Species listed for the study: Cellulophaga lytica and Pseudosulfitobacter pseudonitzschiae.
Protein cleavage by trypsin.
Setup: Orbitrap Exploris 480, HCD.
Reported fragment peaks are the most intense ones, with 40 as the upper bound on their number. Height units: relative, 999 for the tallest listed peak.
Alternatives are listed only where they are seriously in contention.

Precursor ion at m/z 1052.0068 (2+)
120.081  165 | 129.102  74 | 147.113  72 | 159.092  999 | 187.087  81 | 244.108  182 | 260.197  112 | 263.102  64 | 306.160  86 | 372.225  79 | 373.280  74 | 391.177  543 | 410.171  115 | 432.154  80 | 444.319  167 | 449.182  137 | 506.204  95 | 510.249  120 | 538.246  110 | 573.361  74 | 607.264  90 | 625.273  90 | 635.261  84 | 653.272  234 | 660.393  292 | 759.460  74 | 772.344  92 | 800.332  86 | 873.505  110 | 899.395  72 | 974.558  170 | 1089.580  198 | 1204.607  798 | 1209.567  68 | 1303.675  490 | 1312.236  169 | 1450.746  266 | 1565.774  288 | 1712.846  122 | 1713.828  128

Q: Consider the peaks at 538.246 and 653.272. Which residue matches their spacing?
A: Between the peaks lies a gap of 115.026, matching aspartate (D), for which the residue mass is 115.027.

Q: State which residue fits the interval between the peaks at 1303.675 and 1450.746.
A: The interval measures 147.071 and matches phenylalanine (F), residue mass 147.068.

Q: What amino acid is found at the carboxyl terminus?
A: The residue is lysine (K).

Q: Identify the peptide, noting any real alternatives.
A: FGWFDFVDDTNVSEALLK (prob. 99%)

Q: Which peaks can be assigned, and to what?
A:
120.081	imm F
129.102	y1-H2O
147.113	y1
159.092	imm W
187.087	b2-H2O
244.108	internal GW
260.197	y2
263.102	internal FD
373.280	y3
391.177	b3
410.171	internal FDF
444.319	y4
449.182	internal WFD
506.204	internal GWFD
510.249	a4
538.246	b4
573.361	y5
625.273	a5
635.261	b5-H2O
653.272	b5
660.393	y6
759.460	y7
873.505	y8
974.558	y9
1089.580	y10
1204.607	y11
1303.675	y12
1450.746	y13
1565.774	y14
1712.846	y15

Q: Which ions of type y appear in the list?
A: y1, y2, y3, y4, y5, y6, y7, y8, y9, y10, y11, y12, y13, y14 and y15.